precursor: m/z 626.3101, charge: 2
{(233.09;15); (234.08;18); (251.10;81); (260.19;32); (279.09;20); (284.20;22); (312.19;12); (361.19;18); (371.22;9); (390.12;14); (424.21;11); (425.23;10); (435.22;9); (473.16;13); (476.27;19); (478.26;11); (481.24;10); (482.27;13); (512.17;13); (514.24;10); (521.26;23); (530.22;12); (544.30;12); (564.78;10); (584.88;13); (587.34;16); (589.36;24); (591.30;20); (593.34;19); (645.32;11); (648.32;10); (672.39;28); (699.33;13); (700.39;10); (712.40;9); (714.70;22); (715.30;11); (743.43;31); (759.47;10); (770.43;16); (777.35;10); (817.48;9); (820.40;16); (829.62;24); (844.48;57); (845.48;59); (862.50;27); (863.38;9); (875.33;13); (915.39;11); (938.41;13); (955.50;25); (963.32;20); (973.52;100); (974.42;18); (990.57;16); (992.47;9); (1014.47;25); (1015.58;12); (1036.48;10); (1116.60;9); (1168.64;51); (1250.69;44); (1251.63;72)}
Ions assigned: y2 +IK 260.19 | y4 +SE 476.27 | y5 +L 589.36 | y6 +T[-18.0106] 672.39 | y7 +A 743.43 | y8 +T 844.48 | y9 +E 973.52 | b2 +DY 279.09 | b8 863.38 | y9-H2O 955.50 | y9-H2O++ 478.26 | b3-H2O 390.12 | b9-H2O 974.42 | a2 251.10 | y8 13C 845.48
Leading candidate: DYETAT[-18.0106]LSEIK [85%] or something else [15%]
Modifications: dehydration on T6 | Precursor error: +2.1 ppm | Matched intensity: 40% | From protein: Alpha-actinin-1 (ACTN1, P12814) | Neutral mass: 1250.606 Da | Residues the ladder does not order: D1-Y2, I10-K11

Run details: The material is from Homo sapiens. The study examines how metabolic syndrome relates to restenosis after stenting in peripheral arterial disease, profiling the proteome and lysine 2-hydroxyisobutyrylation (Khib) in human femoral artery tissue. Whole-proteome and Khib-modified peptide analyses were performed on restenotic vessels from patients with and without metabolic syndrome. Enzymatic digestion was performed using trypsin. Measurements were performed with timsTOF Pro as the instrument. Fragments with a clear isotope pattern were recalculated as singly charged ions.